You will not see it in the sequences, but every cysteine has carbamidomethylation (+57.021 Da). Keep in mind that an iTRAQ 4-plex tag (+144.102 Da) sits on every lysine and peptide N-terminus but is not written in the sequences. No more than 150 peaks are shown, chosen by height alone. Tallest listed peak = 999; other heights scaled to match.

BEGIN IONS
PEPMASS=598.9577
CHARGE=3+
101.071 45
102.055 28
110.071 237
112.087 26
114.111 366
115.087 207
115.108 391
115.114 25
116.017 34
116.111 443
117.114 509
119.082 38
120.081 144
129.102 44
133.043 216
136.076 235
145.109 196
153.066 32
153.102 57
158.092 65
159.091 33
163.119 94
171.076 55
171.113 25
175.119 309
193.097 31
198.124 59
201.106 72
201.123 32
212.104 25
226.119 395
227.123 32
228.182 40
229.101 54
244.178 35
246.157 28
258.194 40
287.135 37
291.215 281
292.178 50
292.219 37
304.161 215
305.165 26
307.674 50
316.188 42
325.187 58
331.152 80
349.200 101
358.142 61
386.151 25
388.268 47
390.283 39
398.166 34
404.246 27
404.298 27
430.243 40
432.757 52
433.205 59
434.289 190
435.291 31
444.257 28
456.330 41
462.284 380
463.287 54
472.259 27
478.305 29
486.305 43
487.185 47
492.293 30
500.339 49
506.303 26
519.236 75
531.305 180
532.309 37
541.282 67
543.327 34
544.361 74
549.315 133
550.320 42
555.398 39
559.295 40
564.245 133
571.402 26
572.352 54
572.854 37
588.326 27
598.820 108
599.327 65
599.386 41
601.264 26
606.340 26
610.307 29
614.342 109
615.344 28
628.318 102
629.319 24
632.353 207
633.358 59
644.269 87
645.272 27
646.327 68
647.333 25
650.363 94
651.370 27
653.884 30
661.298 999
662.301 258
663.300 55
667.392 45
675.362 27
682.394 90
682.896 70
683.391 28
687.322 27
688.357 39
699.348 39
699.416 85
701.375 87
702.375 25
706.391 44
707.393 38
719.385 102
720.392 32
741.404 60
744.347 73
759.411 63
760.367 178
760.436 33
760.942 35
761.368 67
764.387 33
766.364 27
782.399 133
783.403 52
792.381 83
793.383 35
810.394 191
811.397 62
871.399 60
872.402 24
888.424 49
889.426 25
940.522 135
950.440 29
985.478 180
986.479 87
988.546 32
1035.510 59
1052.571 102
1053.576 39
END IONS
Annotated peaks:
  175.119 y1 +R
  304.161 y2 +E
  433.205 y3 +E
  564.245 y4 +M
  661.298 y5 +P
  331.152 y5(2+)
  760.367 y6 +V
  888.424 y7 +Q
  985.478 y8 +P
  292.178 b1 +F
  349.200 b2 +G
  462.284 b3 +I
  549.315 b4 +S
  650.363 b5 +T
  810.394 b6 +C
  1035.510 b8 +PQ
  158.092 y1-NH3
  287.135 y2-NH3
  644.269 y5-NH3
  871.399 y7-NH3
  531.305 b4-H2O
  632.353 b5-H2O
  792.381 b6-H2O
  434.289 a3
  782.399 a6
  171.113 GI internal
  198.124 PQ-CO internal
  201.106 PM-CO internal
  201.123 IS internal
  226.119 PQ internal
  229.101 PM internal
  325.187 PQV internal
  358.142 PME internal
  386.151 CPQ internal
  487.185 PMEE internal
  101.071 imm Q
  102.055 imm E
  112.087 imm R-NH3
  120.081 imm F
  133.043 imm C(cam)
  145.109 intact tag
  114.111 tag reporter
  115.108 tag reporter
  115.114 tag reporter
  116.111 tag reporter
  117.114 tag reporter
  227.123 PQ internal iso1
  305.165 y2 iso1
  435.291 a3 iso1
  463.287 b3 iso1
  532.309 b4-H2O iso1
  550.320 b4 iso1
  633.358 b5-H2O iso1
  645.272 y5-NH3 iso1
  651.370 b5 iso1
  662.301 y5 iso1
  663.300 y5 iso2
  761.368 y6 iso1
  783.403 a6 iso1
  793.383 b6-H2O iso1
  811.397 b6 iso1
  872.402 y7-NH3 iso1
  889.426 y7 iso1
  986.479 y8 iso1
Call: FGISTCPQVPMEER
Est. probability: 0.99
Mods: only the fixed ones | Mass error: -2.8 ppm | Explained intensity: 64% | Bond coverage: 13 of 13 | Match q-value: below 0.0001 | Protein match: Protein CIMAP1C (CIMAP1C, Q810P2) | Stretches of unproven order: none

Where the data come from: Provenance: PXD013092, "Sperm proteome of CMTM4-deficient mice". The sample was obtained from Mus musculus. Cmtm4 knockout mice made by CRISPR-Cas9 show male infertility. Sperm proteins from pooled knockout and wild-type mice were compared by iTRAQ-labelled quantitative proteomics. Digestion was done with trypsin. Tandem mass spectra were obtained on Q Exactive.